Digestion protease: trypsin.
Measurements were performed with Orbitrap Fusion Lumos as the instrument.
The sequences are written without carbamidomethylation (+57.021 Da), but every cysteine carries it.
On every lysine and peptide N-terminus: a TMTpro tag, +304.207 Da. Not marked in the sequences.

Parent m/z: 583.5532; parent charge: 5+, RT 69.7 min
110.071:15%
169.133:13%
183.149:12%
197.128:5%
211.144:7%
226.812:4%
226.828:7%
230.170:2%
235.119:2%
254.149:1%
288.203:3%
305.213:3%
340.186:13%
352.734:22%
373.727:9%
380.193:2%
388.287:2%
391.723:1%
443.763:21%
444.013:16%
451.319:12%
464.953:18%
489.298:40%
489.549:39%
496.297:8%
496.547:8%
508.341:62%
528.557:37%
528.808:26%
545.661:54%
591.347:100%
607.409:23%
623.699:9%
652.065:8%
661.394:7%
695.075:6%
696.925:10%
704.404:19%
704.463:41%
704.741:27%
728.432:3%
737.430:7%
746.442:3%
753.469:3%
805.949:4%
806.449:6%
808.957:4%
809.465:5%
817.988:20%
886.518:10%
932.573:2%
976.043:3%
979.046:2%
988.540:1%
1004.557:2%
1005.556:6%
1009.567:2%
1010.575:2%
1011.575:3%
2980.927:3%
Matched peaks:
m/z 451.319: y1 +K
m/z 508.341: y2 +G
m/z 607.409: y3 +V
m/z 704.463: y4 +P
m/z 352.734: y4++
m/z 932.573: y6 +EV
m/z 746.442: b4
m/z 373.727: b4++
m/z 696.925: b7++ +VKD
m/z 464.953: b7+++
m/z 753.469: b8++ +L
m/z 817.988: b9++ +E
m/z 545.661: b9+++
m/z 886.518: b10++ +H
m/z 591.347: b10+++
m/z 623.699: b11+++ +P
m/z 661.394: b12+++ +I
m/z 704.404: b13+++ +E
m/z 737.430: b14+++ +V
m/z 728.432: b4-H2O
m/z 169.133: int. VP-CO
m/z 183.149: int. PI-CO
m/z 197.128: int. VP
m/z 211.144: int. PI
m/z 235.119: int. HP
m/z 254.149: int. PVG
m/z 340.186: int. PIE
m/z 380.193: int. LEH
m/z 110.071: immonium H
m/z 305.213: cleaved tag
m/z 704.741: b13+++ M+1
Proposed sequence: RGLDVKDLEHPIEVPVGK
Assignment confidence: confident, 99%
PTMs: only the fixed ones | Formula: C113[13C]21H224N28[15N]6O36 | Precursor error: +0.9 ppm | Share of listed intensity explained: 67% | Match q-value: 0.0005 | Residues the ladder does not order: R1-D4, V5-D7